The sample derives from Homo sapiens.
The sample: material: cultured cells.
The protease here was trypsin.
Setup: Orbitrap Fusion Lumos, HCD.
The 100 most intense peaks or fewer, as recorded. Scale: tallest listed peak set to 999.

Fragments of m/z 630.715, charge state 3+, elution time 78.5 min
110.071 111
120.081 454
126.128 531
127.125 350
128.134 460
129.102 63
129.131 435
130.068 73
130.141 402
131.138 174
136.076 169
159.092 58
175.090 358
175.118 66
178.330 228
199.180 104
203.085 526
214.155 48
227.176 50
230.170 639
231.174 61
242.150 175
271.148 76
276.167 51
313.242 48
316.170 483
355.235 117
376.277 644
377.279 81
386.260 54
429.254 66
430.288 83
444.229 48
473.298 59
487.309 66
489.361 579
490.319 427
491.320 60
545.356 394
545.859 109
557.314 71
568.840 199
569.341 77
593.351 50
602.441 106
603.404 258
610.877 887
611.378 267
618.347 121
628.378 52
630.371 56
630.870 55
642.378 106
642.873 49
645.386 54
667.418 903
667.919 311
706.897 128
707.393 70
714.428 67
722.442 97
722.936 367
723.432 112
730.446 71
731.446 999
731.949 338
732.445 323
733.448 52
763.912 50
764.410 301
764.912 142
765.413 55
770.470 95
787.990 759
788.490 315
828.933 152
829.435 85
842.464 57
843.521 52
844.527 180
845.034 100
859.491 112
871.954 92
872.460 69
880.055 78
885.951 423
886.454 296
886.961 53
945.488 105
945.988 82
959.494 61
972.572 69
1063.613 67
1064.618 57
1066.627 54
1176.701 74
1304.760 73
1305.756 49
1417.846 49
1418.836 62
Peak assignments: y1 = 376.277, y2 = 490.319, y3 = 603.404, y5++ = 545.356, y6++ = 610.877, y7++ = 667.418, y8++ = 731.446, y9++ = 787.990, y10++ = 844.527, y11++ = 880.055, b2 = 203.085, b3 = 316.170, b4 = 429.254, b5 = 557.314, y8-H2O++ = 722.442, y8-NH3++ = 722.936, a2 = 175.090, int. IL-CO = 199.180, int. LQ-CO = 214.155, int. IL = 227.176, int. LQ = 242.150, int. ILQ = 355.235, int. K[TMT6plex]E = 487.309, int. MK[TMT6plex]E = 618.347, int. QIMK[TMT6plex] = 730.446, cleaved tag = 230.170, reporter = 126.128, reporter = 127.125, reporter = 128.134, reporter = 129.131, reporter = 130.141, reporter = 131.138, cleaved tag iso1 = 231.174, y1 iso1 = 377.279, y2 iso1 = 491.320, y5++ iso1 = 545.859, y6++ iso1 = 611.378, y7++ iso1 = 667.919, y8-NH3++ iso1 = 723.432, y8++ iso1 = 731.949, y8++ iso2 = 732.445, y9++ iso1 = 788.490, y10++ iso1 = 845.034
Call: MAILQIMK[TMT6plex]ELNK[TMT6plex]
Confidence in the match: confident, 99%
Modified residues: a TMT 6/10/11-plex tag on K8 and a TMT 6/10/11-plex tag on K12
Explained intensity: 68%
Cleavages seen: 10 of 11
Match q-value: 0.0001
Taxon: Homo sapiens
Measured neutral mass: 1889.123 Da
Order not fixed by the main ion series: K8-E9